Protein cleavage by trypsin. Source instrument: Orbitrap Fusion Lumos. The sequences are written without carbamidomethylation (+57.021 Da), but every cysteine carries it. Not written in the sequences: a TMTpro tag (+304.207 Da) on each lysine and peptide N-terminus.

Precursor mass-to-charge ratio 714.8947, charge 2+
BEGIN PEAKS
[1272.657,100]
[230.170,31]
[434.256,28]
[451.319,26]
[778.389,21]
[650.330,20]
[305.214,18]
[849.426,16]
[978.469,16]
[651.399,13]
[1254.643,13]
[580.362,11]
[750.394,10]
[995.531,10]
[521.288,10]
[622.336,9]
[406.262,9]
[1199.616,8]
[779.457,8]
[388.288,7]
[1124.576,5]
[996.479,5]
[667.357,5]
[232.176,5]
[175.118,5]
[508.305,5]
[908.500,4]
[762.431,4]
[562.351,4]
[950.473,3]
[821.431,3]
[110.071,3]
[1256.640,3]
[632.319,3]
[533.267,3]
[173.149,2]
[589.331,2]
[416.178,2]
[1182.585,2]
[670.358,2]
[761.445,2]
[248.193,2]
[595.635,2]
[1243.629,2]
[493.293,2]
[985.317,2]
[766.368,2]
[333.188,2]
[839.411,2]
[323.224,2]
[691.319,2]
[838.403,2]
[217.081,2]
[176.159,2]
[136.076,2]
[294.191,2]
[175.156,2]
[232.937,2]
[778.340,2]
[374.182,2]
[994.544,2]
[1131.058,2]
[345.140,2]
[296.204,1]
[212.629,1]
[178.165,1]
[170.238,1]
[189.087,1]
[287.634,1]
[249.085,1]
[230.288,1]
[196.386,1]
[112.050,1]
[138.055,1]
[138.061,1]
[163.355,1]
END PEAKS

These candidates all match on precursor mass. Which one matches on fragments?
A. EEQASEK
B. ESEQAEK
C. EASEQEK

The answer is B. Totals of matched b and y ions: 6 for A, 12 for B and 6 for C.

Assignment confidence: 0.99
Peak annotations:
189.087,int. SE-CO
217.081,int. SE
305.214,cleaved tag
345.140,int. SEQ
406.262,a1
416.178,int. SEQA
434.256,b1
451.319,y1
493.293,a2
521.288,b2
562.351,y2-H2O
580.362,y2
622.336,a3
632.319,b3-H2O
650.330,b3
651.399,y3
750.394,a4
761.445,y4-H2O
762.431,y4-NH3
778.389,b4
779.457,y4
821.431,a5
849.426,b5
908.500,y5
950.473,a6
978.469,b6
995.531,y6